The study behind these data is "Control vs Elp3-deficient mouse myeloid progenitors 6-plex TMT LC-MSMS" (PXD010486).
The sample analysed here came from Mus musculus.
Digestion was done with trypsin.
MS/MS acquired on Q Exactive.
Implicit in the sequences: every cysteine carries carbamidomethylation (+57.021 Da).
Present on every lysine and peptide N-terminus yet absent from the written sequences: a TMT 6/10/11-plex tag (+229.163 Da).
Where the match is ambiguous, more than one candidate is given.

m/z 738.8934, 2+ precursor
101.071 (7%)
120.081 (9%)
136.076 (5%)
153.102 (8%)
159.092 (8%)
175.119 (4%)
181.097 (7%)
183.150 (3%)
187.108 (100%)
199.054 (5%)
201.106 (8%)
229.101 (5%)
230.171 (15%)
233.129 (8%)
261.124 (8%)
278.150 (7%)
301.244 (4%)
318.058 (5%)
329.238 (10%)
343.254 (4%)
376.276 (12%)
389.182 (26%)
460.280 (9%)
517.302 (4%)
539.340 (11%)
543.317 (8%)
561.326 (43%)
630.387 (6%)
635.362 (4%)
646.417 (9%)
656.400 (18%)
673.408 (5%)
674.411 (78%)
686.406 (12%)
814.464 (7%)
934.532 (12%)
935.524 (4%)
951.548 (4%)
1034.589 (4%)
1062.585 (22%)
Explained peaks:
  101.071 imm. Q
  136.076 imm. Y
  187.108 y_2
  201.106 int. PM-CO
  229.101 int. PM
  230.171 cleaved tag
  233.129 int. PY-CO
  261.124 int. PY
  301.244 a_1
  329.238 b_1
  389.182 int. PYQ
  460.280 b_2
  543.317 b_3-H2O
  561.326 b_3
  646.417 a_4
  656.400 b_4-H2O
  674.411 b_4
  934.532 b_6
  1034.589 a_7
  1062.585 b_7
Plausible peptides:
- VMTIPYQPMPA (confident, 99%)
Mods: only the fixed ones
Molecular formula: C65[13C]4H110N13[15N]O17S2
Mass error: +0.2 ppm
Cleavages seen: 7 of 10
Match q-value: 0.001
From protein: Poly(rC)-binding protein 1 (Pcbp1, P60335)
Protein's organism: Mus musculus
Observed mass: 1475.772 Da
Specificity: one end was not made by the enzyme
Stretches of unproven order: P5-Y6, P8-M9, P10-A11